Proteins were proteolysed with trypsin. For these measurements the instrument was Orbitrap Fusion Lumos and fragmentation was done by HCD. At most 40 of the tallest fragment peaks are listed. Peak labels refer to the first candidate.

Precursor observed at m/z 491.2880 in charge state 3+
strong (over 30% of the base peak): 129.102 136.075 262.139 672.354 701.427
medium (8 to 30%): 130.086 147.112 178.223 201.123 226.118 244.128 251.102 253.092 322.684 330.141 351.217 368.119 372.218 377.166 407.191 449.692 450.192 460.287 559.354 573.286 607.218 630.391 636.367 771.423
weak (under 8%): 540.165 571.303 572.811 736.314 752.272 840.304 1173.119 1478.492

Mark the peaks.
y1 +K (147.112) | y4 +ANK (460.287) | y5 +V (559.354) | y6 +A (630.391) | y7 +A (701.427) | y7(2+) (351.217) | y12(2+) (636.367) | b2 +VT (201.123) | b5 +KED (573.286) | b6 +V (672.354) | b7 +V (771.423) | y1-H2O (129.102) | y1-NH3 (130.086)

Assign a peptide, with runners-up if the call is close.
VTKEDVVAAVANKK
Posterior probability: 99%

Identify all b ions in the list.
b2, b5, b6 and b7.

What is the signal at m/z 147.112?
m/z 147.112 corresponds to y1, i.e. the last residue (K), charge 1+.

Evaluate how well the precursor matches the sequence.
The theoretical m/z is 491.2875, which gives an error of +1.1 ppm.